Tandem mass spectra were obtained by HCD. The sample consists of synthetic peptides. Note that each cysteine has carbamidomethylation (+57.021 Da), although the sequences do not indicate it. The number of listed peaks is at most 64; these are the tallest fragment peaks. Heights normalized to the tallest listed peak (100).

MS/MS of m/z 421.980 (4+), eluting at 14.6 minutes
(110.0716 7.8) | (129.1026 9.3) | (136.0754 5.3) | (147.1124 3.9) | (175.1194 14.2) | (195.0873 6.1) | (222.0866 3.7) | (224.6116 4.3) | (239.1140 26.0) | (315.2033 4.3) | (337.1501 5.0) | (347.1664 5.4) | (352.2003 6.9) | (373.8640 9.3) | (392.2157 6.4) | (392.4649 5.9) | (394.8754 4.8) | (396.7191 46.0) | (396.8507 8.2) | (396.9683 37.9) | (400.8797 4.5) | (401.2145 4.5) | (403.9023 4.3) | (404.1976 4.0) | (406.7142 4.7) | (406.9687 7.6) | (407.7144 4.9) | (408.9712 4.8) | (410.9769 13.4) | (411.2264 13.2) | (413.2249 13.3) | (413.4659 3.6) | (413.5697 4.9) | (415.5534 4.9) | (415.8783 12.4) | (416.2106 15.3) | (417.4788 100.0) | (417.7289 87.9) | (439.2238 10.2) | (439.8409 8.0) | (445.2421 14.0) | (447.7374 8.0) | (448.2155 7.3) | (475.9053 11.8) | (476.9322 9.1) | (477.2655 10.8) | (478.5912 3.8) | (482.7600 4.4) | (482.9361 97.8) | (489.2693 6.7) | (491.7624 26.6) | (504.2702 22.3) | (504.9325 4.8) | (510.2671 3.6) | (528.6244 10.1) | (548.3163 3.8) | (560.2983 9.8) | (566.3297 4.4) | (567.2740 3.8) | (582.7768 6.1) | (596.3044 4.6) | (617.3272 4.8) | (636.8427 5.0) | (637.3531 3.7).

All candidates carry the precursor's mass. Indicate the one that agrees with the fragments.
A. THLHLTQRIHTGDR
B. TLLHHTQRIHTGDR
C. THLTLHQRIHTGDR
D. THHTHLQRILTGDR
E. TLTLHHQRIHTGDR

Option: C; peptide: THLTLHQRIHTGDR.

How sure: 0.99
Peak identities:
175.12 → y(1)
347.17 → y(3)
448.22 → y(4)
224.61 → y(4)++
491.76 → y(8)++
560.30 → y(9)++
373.86 → y(9)+++
445.24 → y(11)+++
482.94 → y(12)+++
528.62 → y(13)+++
396.72 → y(13)++++
239.11 → b(2)
352.20 → b(3)
566.33 → b(5)
504.27 → b(13)+++
482.76 → y(8)-H2O++
548.32 → b(5)-H2O
407.71 → b(7)-NH3++
417.48 → parent-H2O++++
417.73 → parent-NH3++++
110.07 → imm(H)
396.97 → y(13)++++ isotope